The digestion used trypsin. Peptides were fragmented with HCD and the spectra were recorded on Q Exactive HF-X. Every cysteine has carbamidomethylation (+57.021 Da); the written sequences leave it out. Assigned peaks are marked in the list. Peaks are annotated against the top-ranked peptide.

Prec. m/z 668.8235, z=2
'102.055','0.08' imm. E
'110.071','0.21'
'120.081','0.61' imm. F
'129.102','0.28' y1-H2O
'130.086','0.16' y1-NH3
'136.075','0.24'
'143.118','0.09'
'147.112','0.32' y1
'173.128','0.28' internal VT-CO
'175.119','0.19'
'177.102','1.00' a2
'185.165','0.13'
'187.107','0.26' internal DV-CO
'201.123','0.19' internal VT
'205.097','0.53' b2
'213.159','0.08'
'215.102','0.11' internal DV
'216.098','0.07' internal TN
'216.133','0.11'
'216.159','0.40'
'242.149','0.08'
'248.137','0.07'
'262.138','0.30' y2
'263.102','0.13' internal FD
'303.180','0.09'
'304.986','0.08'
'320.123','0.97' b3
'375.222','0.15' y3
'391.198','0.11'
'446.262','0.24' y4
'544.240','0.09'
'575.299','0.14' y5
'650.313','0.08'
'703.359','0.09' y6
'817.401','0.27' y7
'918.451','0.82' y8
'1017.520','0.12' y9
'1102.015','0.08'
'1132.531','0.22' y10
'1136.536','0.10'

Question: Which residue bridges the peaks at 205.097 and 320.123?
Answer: With a residue mass of 115.027, aspartate (D) matches the gap of 115.026.

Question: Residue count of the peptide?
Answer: Peptide length = 12 residues.

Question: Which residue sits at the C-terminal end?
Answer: K, that is, lysine.

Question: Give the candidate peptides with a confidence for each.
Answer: {"GFDVTNQEAIDK": "99%"}

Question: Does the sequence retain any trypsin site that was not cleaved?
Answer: Zero.

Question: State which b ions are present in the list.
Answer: b2 and b3.

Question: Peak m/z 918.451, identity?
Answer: At m/z 918.451 the ion is y8, which denotes the last 8 residues (TNQEAIDK), charge 1+.